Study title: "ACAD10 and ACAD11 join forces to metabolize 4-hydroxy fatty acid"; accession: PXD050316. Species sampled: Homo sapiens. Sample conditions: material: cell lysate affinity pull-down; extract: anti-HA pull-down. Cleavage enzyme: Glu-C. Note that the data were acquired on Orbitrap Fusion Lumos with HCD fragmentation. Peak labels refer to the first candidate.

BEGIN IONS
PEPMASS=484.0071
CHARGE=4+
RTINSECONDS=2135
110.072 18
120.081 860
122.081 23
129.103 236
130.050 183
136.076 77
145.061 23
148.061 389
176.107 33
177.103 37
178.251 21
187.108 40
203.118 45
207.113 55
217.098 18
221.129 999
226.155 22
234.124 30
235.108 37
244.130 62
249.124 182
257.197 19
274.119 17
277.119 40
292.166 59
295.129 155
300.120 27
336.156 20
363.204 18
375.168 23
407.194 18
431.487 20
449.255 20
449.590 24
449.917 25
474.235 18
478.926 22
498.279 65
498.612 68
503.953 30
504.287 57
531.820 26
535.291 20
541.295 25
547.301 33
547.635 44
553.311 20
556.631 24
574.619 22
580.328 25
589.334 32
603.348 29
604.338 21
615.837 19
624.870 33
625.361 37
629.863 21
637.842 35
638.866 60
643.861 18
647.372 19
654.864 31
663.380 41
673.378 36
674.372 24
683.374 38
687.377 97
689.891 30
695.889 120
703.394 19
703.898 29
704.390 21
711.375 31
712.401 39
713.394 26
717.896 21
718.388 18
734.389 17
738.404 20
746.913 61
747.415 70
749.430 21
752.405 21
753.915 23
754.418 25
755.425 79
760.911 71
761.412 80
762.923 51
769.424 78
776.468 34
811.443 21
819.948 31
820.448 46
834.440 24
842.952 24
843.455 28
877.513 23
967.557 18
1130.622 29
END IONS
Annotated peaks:
* 148.061 = y1 +E
* 295.129 = y2 +F
* 842.952 = y15++
* 249.124 = b2 +TF
* 336.156 = b3 +S
* 713.394 = b13++
* 762.923 = b14++ +V
* 819.948 = b15++ +N
* 130.050 = y1-H2O
* 277.119 = y2-H2O
* 834.440 = y15-NH3++
* 375.168 = b4-H2O
* 474.235 = b5-H2O
* 504.287 = b9-NH3++
* 704.390 = b13-H2O++
* 753.915 = b14-H2O++
* 754.418 = b14-NH3++
* 221.129 = a2
* 145.061 = int. SG
* 207.113 = int. FS-CO
* 217.098 = int. FS-H2O
* 235.108 = int. FS
* 244.130 = int. KD
* 257.197 = int. KK
* 292.166 = int. YK
* 407.194 = int. SGVY
* 120.081 = immonium F
* 136.076 = immonium Y
* 820.448 = b15++ isotope
* 843.455 = y15++ isotope
Shortlist:
1. TFSGVYKKLTGKDVNFE | strong, 90%
Modifications: none | Chemical formula: C89H137N21O27 | Explained intensity: 58% | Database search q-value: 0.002 | Precursor neutral mass: 1931.999 Da | Stretches of unproven order: T1-F2, G4-D13